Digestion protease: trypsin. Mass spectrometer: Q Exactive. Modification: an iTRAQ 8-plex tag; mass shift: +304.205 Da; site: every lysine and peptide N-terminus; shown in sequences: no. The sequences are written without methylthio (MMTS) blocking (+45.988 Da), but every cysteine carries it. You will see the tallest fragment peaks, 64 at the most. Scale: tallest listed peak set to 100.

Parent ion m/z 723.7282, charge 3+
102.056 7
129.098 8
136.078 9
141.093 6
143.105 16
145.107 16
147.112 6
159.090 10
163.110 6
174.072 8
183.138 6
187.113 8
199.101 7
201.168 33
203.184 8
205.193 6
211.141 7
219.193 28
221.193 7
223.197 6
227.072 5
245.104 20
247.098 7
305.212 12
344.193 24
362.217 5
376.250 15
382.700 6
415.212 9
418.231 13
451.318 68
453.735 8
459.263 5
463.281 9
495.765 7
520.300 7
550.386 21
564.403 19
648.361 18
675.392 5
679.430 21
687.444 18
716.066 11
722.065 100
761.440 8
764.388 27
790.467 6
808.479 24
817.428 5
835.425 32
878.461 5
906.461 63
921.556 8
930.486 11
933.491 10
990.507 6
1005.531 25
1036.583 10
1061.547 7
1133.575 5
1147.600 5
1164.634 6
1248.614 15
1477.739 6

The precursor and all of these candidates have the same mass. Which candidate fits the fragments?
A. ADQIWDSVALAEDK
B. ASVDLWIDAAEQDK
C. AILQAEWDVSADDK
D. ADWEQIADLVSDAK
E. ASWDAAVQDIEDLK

(E)

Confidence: 99%
Ion assignments: imm. E (102.056); imm. W (159.090); tag ion (305.212); b1 (376.250); y1 (451.318); b2 (463.281); y2 (564.403); y3 (679.430); b4 (764.388); y4-18 (790.467); y4 (808.479); b5 (835.425); a6 (878.461); b6 (906.461); y5 (921.556); b7 (1005.531); y6 (1036.583); y7 (1164.634); b9 (1248.614)